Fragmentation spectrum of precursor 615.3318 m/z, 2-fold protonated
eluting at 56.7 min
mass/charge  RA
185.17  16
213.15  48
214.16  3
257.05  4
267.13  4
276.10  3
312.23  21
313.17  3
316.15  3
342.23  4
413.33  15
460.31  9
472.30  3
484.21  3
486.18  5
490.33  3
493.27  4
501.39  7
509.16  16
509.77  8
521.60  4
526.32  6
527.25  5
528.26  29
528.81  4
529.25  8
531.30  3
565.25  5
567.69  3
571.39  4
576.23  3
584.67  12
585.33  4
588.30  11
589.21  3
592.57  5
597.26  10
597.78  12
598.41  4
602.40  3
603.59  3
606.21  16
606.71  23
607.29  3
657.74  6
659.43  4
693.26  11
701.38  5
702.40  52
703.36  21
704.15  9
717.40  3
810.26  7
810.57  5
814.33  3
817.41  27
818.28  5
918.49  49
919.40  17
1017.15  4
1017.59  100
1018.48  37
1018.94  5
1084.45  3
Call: IVVTDPDTIEK
Assignment confidence: confident
Modified residues: none; Calculated monoisotopic mass: 1228.6551 Da; Share of listed intensity explained: 67%; Protein match: E1 ubiquitin-activating enzyme (AB1Y20_016609, A0AB34IAK8); Position in protein: 515-525; Organism: Prymnesium parvum; Neutral mass: 1228.649 Da; Residues whose order the peaks leave open: I1-V2, P6-D7, T8-I9, E10-K11
Ion assignments:
276.10 y2
490.33 y4
702.40 y6
817.41 y7
918.49 y8
1017.59 y9
509.16 y9(2+)
213.15 b2
312.23 b3
413.33 b4
528.26 b5
472.30 y4-H2O
588.30 y5-NH3
185.17 a2
606.21 precursor-H2O(2+)
589.21 y5-NH3 iso1
703.36 y6 iso1
818.28 y7 iso1
919.40 y8 iso1
1018.48 y9 iso1

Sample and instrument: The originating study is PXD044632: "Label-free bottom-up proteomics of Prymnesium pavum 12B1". The sample analysed here came from Prymnesium parvum. Protease: trypsin. Precursors were fragmented using CID; instrument: Orbitrap Fusion. Low-resolution MS/MS; allow 0.5 m/z on fragment masses.